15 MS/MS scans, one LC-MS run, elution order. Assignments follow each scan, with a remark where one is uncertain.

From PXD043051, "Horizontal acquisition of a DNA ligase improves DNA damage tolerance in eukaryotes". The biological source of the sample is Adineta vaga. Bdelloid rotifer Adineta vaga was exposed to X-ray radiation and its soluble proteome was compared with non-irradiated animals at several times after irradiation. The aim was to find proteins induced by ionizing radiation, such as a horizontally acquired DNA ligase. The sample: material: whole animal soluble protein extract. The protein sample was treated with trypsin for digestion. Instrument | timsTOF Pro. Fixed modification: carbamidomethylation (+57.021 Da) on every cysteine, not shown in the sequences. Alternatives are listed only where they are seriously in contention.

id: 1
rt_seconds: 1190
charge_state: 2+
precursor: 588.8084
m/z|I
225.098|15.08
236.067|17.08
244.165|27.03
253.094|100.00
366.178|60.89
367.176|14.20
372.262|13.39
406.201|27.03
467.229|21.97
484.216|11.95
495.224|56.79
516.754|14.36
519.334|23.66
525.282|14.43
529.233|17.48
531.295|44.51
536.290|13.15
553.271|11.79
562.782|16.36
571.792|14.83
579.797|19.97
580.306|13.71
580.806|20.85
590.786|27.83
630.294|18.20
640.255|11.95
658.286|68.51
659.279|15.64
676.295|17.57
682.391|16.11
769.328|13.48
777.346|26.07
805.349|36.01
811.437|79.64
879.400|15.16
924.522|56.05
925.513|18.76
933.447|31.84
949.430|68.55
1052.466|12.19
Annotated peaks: y2 +PK (244.165) | y3 +K (372.262) | y4 +F (519.334) | y5 +Y (682.391) | y6 +E (811.437) | y7 +L (924.522) | y8^2+ +H (531.295) | b2 +DH (253.094) | b3 +L (366.178) | b4 +E (495.224) | b5 +Y (658.286) | b6 +F (805.349) | b7 +K (933.447) | b7^2+ (467.229) | a2 (225.098) | a5 (630.294) | precursor-H2O^2+ (579.797) | int LEY (406.201) | int YFKP (536.290) | int LEYF (553.271)
Candidates, best first: {"DHLEYFKPK": "very strong"}
Elemental formula: C56H81N13O15
Precursor neutral mass: 1175.602 Da

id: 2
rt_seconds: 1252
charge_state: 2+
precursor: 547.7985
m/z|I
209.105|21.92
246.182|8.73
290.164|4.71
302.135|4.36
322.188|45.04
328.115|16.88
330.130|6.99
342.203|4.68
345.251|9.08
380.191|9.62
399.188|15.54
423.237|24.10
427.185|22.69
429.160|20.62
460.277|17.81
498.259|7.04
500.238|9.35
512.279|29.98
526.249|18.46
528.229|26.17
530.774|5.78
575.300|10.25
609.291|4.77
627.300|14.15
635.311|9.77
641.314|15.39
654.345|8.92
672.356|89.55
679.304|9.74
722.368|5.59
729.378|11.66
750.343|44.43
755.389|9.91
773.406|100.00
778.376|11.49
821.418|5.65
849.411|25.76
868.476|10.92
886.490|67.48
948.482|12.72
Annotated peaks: y2 +VK (246.182) | y3 +V (345.251) | y4 +D (460.277) | y5 +D (575.300) | y6 +P (672.356) | y7 +T (773.406) | y8 +I (886.490) | y9^2+ +H (512.279) | b2 +AH (209.105) | b3 +I (322.188) | b4 +T (423.237) | b6 +PD (635.311) | b7 +D (750.343) | b8 +V (849.411) | b9 +V (948.482) | y6-H2O (654.345) | y7-H2O (755.389) | y8-H2O (868.476) | a8 (821.418) | int PDD (328.115) | int DDV (330.130) | int PDDV (427.185) | int TPDD (429.160) | int PDDVV (526.249)
Candidates, best first: {"AHITPDDVVK": "very strong"}
Elemental formula: C48H79N13O16
Precursor neutral mass: 1093.582 Da

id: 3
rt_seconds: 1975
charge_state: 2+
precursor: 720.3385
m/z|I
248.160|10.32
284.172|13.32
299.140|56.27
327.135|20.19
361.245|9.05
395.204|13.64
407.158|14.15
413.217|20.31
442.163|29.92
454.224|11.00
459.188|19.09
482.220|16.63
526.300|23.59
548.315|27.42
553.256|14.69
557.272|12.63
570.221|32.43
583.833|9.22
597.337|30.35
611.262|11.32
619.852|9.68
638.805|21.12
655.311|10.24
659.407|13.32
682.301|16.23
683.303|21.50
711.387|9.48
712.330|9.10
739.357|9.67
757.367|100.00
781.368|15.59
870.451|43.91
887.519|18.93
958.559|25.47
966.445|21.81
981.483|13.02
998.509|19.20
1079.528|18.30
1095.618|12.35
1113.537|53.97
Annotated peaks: y2 +HK (284.172) | y3 +E (413.217) | y4 +I (526.300) | y5 +A (597.337) | y6 +C (757.367) | y7 +I (870.451) | y8 +Q (998.509) | y9 +D (1113.537) | y9^2+ (557.272) | y10^2+ +Y (638.805) | b2 +YY (327.135) | b3 +D (442.163) | b4 +Q (570.221) | b5 +I (683.303) | y3-H2O (395.204) | y6-H2O (739.357) | y8-NH3 (981.483) | a2 (299.140) | a5 (655.311) | int YDQ (407.158)
Candidates, best first: {"YYDQICAIEHK": "moderate", "YYDQLCAIEHK": "very weak"}
Precursor neutral mass: 1438.662 Da

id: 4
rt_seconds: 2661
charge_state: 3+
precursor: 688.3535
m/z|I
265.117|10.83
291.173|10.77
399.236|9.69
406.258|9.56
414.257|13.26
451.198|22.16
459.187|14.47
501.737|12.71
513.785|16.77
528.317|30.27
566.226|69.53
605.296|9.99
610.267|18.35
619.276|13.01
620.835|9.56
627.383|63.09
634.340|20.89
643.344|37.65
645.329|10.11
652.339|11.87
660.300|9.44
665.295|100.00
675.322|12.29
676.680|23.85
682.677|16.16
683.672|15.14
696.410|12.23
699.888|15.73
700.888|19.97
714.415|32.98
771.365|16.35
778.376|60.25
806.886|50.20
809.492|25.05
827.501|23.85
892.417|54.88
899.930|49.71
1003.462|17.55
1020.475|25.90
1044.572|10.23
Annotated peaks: y4 (451.198) | y5 +D (566.226) | y6 +V (665.295) | y7 +L (778.376) | y8 +N (892.417) | y9 +Q (1020.475) | y12^2+ +LSE (675.322) | b5 (528.317) | b6 +V (627.383) | b7 +S (714.415) | b8 +L (827.501) | b8^2+ (414.257) | b12^2+ (643.344) | b13^2+ +L (699.888) | y9-NH3 (1003.462) | y9-H2O^2+ (501.737) | y11-NH3^2+ (610.267) | b7-H2O (696.410) | b8-H2O (809.492) | b10-NH3^2+ (513.785) | b12-H2O^2+ (634.340) | precursor-NH3^3+ (682.677) | int SEQN (459.187)
Candidates, best first: {"QTGKLVSLSEQNLVDCSGK": "very strong"}
Elemental formula: C85H147N25O32S
Precursor neutral mass: 2062.039 Da

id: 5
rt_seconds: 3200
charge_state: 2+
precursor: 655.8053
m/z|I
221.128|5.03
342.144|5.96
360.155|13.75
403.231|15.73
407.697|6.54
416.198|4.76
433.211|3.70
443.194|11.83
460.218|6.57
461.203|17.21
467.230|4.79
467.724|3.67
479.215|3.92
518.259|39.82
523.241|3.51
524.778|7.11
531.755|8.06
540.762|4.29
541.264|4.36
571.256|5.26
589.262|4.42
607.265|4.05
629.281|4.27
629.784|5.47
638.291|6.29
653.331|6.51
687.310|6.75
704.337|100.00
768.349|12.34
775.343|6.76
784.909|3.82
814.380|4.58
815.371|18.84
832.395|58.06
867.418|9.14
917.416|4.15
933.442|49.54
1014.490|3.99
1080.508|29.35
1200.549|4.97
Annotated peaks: y3 +LDR (403.231) | y4 +D (518.259) | y5 +W (704.337) | y6 +Q (832.395) | y7 +T (933.442) | y7^2+ (467.230) | y8 +F (1080.508) | y8^2+ (540.762) | b4 (479.215) | y5-NH3 (687.310) | y6-H2O (814.380) | y6-NH3 (815.371) | y6-H2O^2+ (407.697) | y8-H2O^2+ (531.755) | b3-H2O (360.155) | b4-H2O (461.203) | b5-H2O (589.262) | b6-H2O (775.343) | y8^2+ isotope (541.264)
Candidates, best first: {"ETFTQWDLDR": "very strong"}
Elemental formula: C58H83N15O20
Precursor neutral mass: 1309.596 Da

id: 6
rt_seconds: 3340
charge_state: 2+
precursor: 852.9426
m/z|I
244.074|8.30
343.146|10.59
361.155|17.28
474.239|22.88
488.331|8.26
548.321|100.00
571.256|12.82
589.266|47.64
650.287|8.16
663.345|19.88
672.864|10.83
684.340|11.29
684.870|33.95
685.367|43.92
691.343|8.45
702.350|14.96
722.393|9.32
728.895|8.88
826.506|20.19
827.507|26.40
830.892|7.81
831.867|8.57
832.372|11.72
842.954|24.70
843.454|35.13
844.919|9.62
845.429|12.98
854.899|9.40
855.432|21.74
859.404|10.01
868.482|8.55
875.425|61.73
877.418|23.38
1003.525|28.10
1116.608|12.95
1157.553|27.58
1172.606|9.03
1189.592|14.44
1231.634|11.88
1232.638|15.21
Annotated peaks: y4 (548.321) | y5 +D (663.345) | y7 +PD (875.425) | y8 +K (1003.525) | y9 +I (1116.608) | y10 +D (1231.634) | y11^2+ +I (672.864) | y12^2+ +V (722.393) | b3 +CTV (361.155) | b4 +I (474.239) | b5 +D (589.266) | b6 +I (702.350) | b10 (1157.553) | b2-H2O (244.074) | b3-H2O (343.146) | b5-H2O (571.256) | b6-H2O (684.340) | y10 isotope (1232.638)
Candidates, best first: {"CTVIDIKPDDPYLR": "very strong"}
Elemental formula: C75H121N19O24S
Precursor neutral mass: 1703.871 Da

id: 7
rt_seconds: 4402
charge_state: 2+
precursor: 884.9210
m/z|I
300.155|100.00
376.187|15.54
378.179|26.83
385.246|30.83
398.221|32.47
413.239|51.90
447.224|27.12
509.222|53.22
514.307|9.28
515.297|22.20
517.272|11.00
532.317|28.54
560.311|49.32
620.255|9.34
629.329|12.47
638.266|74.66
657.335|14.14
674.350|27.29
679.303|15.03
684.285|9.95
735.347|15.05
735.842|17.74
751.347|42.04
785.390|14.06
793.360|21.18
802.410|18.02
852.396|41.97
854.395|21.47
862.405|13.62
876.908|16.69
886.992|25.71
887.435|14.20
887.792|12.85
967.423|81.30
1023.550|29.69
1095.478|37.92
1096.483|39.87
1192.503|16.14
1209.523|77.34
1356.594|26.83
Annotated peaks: y3 +CAK (378.179) | y4 +M (509.222) | y5 +E (638.266) | y6 +L (751.347) | y7 +T (852.396) | y8 +D (967.423) | y9 +Q (1095.478) | y10 +N (1209.523) | y11 +F (1356.594) | y12^2+ +L (735.347) | b3 +ALD (300.155) | b4 +L (413.239) | b5 +F (560.311) | b6 +N (674.350) | b7 +Q (802.410) | y5-H2O (620.255) | y10-NH3 (1192.503) | b7-NH3 (785.390) | a4 (385.246) | a5 (532.317) | int DLF (376.187) | y9 isotope (1096.483)
Candidates, best first: {"ALDLFNQDTLEMCAK": "very strong"}
Elemental formula: C75H121N19O26S2
Precursor neutral mass: 1767.827 Da

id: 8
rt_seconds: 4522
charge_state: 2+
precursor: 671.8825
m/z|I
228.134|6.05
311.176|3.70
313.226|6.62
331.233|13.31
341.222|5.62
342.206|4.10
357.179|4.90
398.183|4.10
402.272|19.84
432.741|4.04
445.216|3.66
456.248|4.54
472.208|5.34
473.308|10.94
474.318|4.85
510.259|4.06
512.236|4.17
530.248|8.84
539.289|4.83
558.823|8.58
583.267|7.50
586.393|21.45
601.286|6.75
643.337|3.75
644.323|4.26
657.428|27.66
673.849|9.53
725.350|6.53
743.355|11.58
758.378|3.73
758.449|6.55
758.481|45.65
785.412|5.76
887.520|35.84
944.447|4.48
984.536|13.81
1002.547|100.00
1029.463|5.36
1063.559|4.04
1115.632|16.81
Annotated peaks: y3 +ALK (331.233) | y4 +A (402.272) | y5 +A (473.308) | y6 +L (586.393) | y7 +A (657.428) | y8 +T (758.481) | y9 +E (887.520) | y10 +D (1002.547) | y11 +I (1115.632) | b3 +GGL (228.134) | b4 +I (341.222) | b5 +D (456.248) | y3-H2O (313.226) | y10-H2O (984.536)
Candidates, best first: {"GGLIDETALAAALK": "very strong"}
Elemental formula: C59H103N15O20
Precursor neutral mass: 1341.750 Da

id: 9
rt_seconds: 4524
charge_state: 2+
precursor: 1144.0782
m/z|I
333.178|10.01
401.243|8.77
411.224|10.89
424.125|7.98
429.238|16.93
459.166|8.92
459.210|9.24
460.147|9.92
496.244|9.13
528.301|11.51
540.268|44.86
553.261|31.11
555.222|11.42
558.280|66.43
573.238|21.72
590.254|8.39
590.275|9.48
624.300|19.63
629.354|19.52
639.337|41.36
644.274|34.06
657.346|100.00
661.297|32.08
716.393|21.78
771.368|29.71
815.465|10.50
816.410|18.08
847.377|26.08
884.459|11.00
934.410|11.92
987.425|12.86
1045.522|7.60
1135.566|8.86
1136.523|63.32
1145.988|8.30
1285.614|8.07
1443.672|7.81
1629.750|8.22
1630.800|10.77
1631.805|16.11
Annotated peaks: y7 (716.393) | y8 +V (815.465) | y15 (1630.800) | b4 (429.238) | b5 +E (558.280) | b6 +V (657.346) | b4-H2O (411.224) | b5-H2O (540.268) | b6-H2O (639.337) | a4 (401.243) | a6 (629.354) | precursor-NH3^2+ (1135.566) | y15 isotope (1631.805)
Candidates, best first: {"ETVVEVPTTTWNDVGGLENVK": "strong"}
Elemental formula: C100H159N25O36
Precursor neutral mass: 2286.142 Da

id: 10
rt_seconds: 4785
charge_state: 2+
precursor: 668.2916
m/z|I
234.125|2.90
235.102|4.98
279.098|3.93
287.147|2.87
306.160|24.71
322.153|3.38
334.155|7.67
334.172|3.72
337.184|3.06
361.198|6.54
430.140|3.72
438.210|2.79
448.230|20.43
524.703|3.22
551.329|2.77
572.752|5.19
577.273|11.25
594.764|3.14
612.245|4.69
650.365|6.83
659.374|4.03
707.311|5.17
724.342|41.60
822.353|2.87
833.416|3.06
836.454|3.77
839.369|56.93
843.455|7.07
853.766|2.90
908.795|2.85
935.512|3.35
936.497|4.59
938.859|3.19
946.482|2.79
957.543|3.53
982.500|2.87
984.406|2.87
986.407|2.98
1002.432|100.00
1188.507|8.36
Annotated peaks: y2 +WR (361.198) | y3 +S (448.230) | y4 +E (577.273) | y5 +F (724.342) | y6 +D (839.369) | y7 +Y (1002.432) | y8 +W (1188.507) | y8^2+ (594.764) | b2 +FW (334.155) | b4 +YD (612.245) | y5-NH3 (707.311) | a2 (306.160) | int YD (279.098)
Candidates, best first: {"FWYDFESWR": "very strong"}
Elemental formula: C67H78N14O16
Precursor neutral mass: 1334.569 Da

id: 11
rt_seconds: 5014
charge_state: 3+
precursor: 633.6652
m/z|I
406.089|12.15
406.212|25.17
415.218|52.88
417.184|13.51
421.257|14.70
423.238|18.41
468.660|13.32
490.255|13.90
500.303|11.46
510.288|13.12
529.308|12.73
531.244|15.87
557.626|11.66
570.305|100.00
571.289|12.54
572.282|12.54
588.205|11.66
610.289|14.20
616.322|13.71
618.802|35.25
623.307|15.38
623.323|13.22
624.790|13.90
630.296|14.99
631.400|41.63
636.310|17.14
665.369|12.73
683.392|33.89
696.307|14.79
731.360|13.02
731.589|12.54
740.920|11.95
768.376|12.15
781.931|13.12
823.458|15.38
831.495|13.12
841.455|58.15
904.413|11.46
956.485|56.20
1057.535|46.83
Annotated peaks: y3 +TFR (423.238) | y4 +F (570.305) | y5 +L (683.392) | y8 +EGS (956.485) | y9 +T (1057.535) | b4 (415.218) | y3-NH3 (406.212) | y5-H2O (665.369) | y10-NH3^2+ (571.289) | b5-H2O (510.288)
Candidates, best first: {"VISDIVNTTEGSLFTFR": "strong"}
Elemental formula: C85H135N21O28
Precursor neutral mass: 1897.974 Da

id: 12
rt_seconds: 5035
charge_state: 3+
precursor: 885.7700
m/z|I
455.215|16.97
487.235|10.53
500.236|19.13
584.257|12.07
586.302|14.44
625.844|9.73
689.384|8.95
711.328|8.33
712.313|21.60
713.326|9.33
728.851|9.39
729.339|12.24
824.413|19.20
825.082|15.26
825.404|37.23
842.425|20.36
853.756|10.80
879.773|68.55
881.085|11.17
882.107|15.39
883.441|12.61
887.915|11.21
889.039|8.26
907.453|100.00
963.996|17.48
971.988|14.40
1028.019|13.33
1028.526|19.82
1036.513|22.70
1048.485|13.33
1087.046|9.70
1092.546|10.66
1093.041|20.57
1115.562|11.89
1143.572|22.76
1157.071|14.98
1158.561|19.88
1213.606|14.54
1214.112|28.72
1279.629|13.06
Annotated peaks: y8 (1048.485) | y12^2+ (728.851) | y15^2+ +PFL (907.453) | y16^2+ +I (963.996) | y17^2+ +Q (1028.019) | y18^2+ +E (1092.546) | y19^2+ +E (1157.071) | y20^2+ +L (1213.606) | b6 (729.339) | b7 +I (842.425) | b4-NH3 (455.215) | b5-NH3 (584.257) | b6-H2O (711.328) | b6-NH3 (712.313) | b7-H2O (824.413) | b7-NH3 (825.404) | precursor-H2O^3+ (879.773) | int LEEQ (500.236) | y17^2+ isotope (1028.526) | y18^2+ isotope (1093.041) | y20^2+ isotope (1214.112)
Candidates, best first: {"QTLEEQIPFLSAIHEQEMNELR": "strong"}
Elemental formula: C115H183N31O39S
Precursor neutral mass: 2654.288 Da

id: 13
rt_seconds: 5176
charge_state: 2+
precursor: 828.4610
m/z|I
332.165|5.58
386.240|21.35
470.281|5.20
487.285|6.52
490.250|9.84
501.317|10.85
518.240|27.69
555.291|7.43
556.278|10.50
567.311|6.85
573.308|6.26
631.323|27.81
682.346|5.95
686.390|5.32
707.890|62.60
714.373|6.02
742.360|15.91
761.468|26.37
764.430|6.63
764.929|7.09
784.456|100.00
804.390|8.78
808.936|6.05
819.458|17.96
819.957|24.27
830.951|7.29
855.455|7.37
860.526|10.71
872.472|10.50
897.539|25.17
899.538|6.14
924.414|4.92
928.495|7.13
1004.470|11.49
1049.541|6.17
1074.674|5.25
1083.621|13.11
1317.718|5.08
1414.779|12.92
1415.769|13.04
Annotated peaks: y4 (386.240) | y5 +T (487.285) | y8 +PSL (784.456) | y9 +I (897.539) | y10 +W (1083.621) | y12 +SF (1317.718) | y13 +P (1414.779) | y13^2+ (707.890) | y14^2+ +L (764.430) | b5 (573.308) | b7 +WI (872.472) | b5-H2O (555.291) | b5-NH3 (556.278) | b6-NH3 (742.360) | precursor-H2O^2+ (819.458) | precursor-NH3^2+ (819.957) | int PSFW (518.240) | int PSLTPA (567.311) | int PSFWI (631.323) | y14^2+ isotope (764.929)
Candidates, best first: {"QLPSFWIPSLTPAAK": "very strong"}
Elemental formula: C80H122N18O20
Precursor neutral mass: 1654.907 Da

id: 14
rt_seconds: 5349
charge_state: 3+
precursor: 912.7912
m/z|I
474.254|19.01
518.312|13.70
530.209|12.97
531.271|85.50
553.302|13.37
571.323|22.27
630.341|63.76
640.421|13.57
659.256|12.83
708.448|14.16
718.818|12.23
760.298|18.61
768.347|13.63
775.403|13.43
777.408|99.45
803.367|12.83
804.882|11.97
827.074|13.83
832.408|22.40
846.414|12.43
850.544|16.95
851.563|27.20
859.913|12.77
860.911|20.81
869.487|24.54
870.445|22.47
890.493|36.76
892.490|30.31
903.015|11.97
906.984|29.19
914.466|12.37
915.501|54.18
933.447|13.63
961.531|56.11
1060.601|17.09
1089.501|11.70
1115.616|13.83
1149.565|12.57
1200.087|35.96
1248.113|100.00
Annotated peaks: y4 (474.254) | y5 +G (531.271) | y6 +V (630.341) | y7 +F (777.408) | y8 +L (890.493) | y9 +A (961.531) | y10 +V (1060.601) | y23^2+ (1248.113) | y23^3+ (832.408) | int PTDSE (530.209) | int PTDSEE (659.256)
Candidates, best first: {"GAIPTDSEETAFKDVDVALFVGAMPR": "strong"}
Elemental formula: C121H190N30O40S
Precursor neutral mass: 2735.352 Da

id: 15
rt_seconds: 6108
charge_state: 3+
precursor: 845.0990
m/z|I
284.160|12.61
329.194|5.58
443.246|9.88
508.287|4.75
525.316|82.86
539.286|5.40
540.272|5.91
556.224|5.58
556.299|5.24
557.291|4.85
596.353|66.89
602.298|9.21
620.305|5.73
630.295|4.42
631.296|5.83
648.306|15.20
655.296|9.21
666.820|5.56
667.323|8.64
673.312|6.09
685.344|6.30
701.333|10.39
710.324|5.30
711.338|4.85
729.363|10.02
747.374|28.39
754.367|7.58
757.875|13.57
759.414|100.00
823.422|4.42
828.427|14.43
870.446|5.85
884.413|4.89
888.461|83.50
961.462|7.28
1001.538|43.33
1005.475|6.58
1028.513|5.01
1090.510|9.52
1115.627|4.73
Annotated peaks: y3 +GPR (329.194) | y5 +PV (525.316) | y6 +A (596.353) | y7 +Y (759.414) | y8 +E (888.461) | y9 +L (1001.538) | y5-NH3 (508.287) | y8-H2O (870.446)
Candidates, best first: {"SSLSCVVVDELETLLEYAPVGPR": "strong"}
Elemental formula: C111H181N27O38S
Precursor neutral mass: 2532.275 Da